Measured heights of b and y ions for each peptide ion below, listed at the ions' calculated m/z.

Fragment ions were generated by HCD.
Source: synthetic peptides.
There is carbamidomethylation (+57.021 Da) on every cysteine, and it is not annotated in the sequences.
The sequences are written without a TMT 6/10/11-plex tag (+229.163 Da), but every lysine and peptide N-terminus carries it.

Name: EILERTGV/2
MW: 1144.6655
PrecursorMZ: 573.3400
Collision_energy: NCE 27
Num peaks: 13
175.108 31 y2
276.155 22 y3
359.213 61 b1
432.257 64 y4
435.766 100 b5++
472.297 54 b2
486.290 28 b6++
514.801 36 b7++
561.299 11 y5
585.381 39 b3
674.383 18 y6
714.424 53 b4
787.467 50 y7

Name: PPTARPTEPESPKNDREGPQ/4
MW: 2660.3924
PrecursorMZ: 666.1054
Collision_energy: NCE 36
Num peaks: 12
244.129 33 y2
376.734 67 b5++
540.306 50 b8++
586.294 50 y5
596.361 17 b4
635.341 17 y9++
653.354 33 b10++
678.857 33 y10++
692.709 67 b15+++
779.066 17 y19+++
791.905 100 y12++
955.476 50 y15++

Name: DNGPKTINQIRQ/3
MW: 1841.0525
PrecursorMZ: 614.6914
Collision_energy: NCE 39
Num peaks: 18
147.076 38 y1
303.178 17 y2
345.197 100 b1
416.262 13 y3
459.240 28 b2
485.790 46 b5++
516.262 27 b3
536.314 73 b6++
544.320 22 y4
592.856 32 b7++
649.877 62 b8++
663.906 5 y9++
692.417 17 y10++
713.906 59 b9++
749.439 36 y11++
770.448 23 b10++
771.447 34 y6
872.495 23 y7

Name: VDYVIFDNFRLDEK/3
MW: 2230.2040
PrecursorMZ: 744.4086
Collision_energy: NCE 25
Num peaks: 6
444.266 40 b2
505.318 40 y2
575.825 100 y7++
863.954 60 b12++
894.480 40 y12++
1081.577 40 b7

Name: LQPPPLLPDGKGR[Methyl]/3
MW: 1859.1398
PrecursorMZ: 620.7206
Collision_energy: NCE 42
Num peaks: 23
189.135 9 y1
246.156 2 y2
330.721 53 y4++
343.254 31 b1
388.235 8 y5++
436.761 13 y6++
471.313 100 b2
493.303 2 y7++
549.845 1 y8++
568.366 7 b3
598.372 8 y9++
646.898 12 y10++
660.435 23 y4
665.418 1 b4
695.424 4 y11++
775.462 10 y5
872.515 20 y6
875.555 6 b6
985.599 2 y7
988.639 1 b7
1098.683 1 y8
1195.736 5 y9
1292.789 3 y10

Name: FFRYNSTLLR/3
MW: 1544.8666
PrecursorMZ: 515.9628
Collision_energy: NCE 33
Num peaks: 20
175.119 96 y1
288.203 11 y2
295.187 1 y5++
340.708 25 b3++
377.239 17 b1
401.287 20 y3
422.239 2 b4++
479.261 7 b5++
511.791 1 y8++
522.777 9 b6++
524.307 18 b2
573.301 49 b7++
585.325 9 y9++
589.367 29 y5
629.843 100 b8++
686.385 76 b9++
703.410 16 y6
866.473 13 y7
1145.594 3 b7
1258.678 3 b8

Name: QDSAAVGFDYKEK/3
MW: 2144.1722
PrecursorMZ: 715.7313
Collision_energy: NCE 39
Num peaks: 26
120.081 17 immonium F
358.229 37 b1
376.276 50 y1
431.792 3 y3++
473.256 100 b2
505.318 37 y2
513.323 26 y4++
560.288 57 b3
631.325 74 b4
644.371 2 y6++
672.882 4 y7++
702.362 85 b5
722.416 3 y8++
793.453 2 y10++
801.430 24 b6
836.969 4 y11++
858.452 16 b7
862.576 7 y3
885.459 3 b12++
1005.520 3 b8
1025.640 12 y4
1120.547 25 b9
1140.667 6 y5
1283.611 5 b10
1287.735 3 y6
1344.756 10 y7

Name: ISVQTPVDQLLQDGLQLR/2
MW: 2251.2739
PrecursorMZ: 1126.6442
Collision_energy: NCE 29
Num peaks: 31
175.119 13 y1
288.203 4 y2
343.254 37 b1
416.262 3 y3
430.286 22 b2
529.346 34 y4
586.367 100 y5
657.413 50 b4
701.394 7 y6
747.917 3 y13++
758.461 67 b5
798.441 2 y14++
829.453 10 y7
862.471 2 y15++
942.537 9 y8
954.582 10 b7
1055.621 8 y9
1069.609 55 b8
1183.679 58 y10
1197.668 9 b9
1298.706 11 y11
1310.752 10 b10
1397.775 2 y12
1423.836 10 b11
1494.828 73 y13
1595.875 23 y14
1666.921 37 b13
1723.934 19 y15
1823.002 8 y16
1837.027 3 b15
1910.034 21 y17

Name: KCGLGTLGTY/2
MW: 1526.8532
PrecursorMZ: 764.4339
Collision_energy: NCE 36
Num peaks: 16
182.081 22 y1
283.129 14 y2
340.150 2 y3
487.797 56 b5++
538.320 100 b6++
587.428 17 b1
594.862 36 b7++
623.373 53 b8++
673.897 13 b9++
747.459 4 b2
804.480 13 b3
917.564 14 b4
974.586 18 b5
1075.633 19 b6
1188.718 5 b7
1245.739 5 b8

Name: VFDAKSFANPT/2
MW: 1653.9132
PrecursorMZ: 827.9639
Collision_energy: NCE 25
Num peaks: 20
217.118 10 y2
329.239 10 b1
331.161 4 y3
476.307 2 b2
510.318 2 b5++
553.834 3 b6++
591.334 21 b3
627.368 9 b7++
662.371 3 b4
662.887 19 b8++
719.908 100 b9++
768.435 10 b10++
993.557 1 y7
1019.629 2 b5
1064.594 12 y8
1179.621 2 y9
1253.729 1 b7
1324.767 2 b8
1326.689 4 y10
1438.809 4 b9

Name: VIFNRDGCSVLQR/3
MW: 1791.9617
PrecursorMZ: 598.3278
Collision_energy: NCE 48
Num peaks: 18
175.119 96 y1
303.178 16 y2
329.239 100 b1
416.262 17 y3
430.271 2 b5++
442.323 71 b2
487.785 7 b6++
515.330 7 y4
516.295 4 b7++
589.391 17 b3
596.311 6 b8++
602.362 13 y5
639.827 5 b9++
689.361 1 b10++
703.434 9 b4
762.393 4 y6
819.414 18 y7
934.441 7 y8

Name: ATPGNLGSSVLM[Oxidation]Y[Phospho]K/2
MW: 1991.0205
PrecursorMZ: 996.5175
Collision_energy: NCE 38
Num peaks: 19
301.207 67 b1
376.276 38 y1
402.255 100 b2
556.329 8 b4
619.305 19 y2
670.372 24 b5
766.341 6 y3
783.456 12 b6
840.478 7 b7
879.425 6 y4
927.510 6 b8
978.493 3 y5
1014.542 9 b9
1113.610 8 b10
1152.557 2 y7
1209.579 4 y8
1226.694 7 b11
1373.730 2 b12
1590.780 1 y12

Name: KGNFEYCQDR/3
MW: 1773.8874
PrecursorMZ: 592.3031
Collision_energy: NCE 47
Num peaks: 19
175.119 100 y1
290.146 8 y2
294.218 6 b1++
322.728 6 b2++
379.750 42 b3++
418.204 8 y3
453.284 20 b4++
517.805 57 b5++
578.235 10 y4
587.428 3 b1
599.337 9 b6++
644.450 1 b2
741.298 18 y5
758.492 5 b3
870.341 5 y6
1017.409 3 y7
1034.604 3 b5
1131.452 2 y8
1188.474 7 y9